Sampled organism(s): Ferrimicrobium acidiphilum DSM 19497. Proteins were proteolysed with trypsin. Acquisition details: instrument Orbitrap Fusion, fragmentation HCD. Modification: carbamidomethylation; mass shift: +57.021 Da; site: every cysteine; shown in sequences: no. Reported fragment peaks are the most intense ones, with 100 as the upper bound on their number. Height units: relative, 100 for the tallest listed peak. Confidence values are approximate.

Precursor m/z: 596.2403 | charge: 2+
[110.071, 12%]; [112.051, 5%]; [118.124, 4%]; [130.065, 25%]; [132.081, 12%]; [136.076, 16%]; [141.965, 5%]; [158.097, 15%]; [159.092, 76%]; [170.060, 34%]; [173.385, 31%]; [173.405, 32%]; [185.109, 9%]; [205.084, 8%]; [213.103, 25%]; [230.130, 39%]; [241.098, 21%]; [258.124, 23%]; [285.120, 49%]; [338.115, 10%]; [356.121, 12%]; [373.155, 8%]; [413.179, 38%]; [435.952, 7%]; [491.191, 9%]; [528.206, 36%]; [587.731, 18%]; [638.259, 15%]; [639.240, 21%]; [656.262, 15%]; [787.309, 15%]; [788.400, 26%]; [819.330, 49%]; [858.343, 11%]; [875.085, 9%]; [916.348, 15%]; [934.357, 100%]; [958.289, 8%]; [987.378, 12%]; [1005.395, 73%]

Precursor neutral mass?
1190.466 Da. Working: subtract the proton mass 1.00728 from the m/z, then multiply by 2.

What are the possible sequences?
WADYQDGAHE
Confidence: 99%

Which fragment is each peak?
y2: 285.120
y4: 413.179
y5: 528.206
y6: 656.262
y7: 819.330
y8: 934.357
y9: 1005.395
b2: 258.124
b3: 373.155
y6-H2O: 638.259
y6-NH3: 639.240
y8-H2O: 916.348
y9-H2O: 987.378
a2: 230.130
p-NH3^2: 587.731
immonium H: 110.071
immonium Y: 136.076
immonium W: 159.092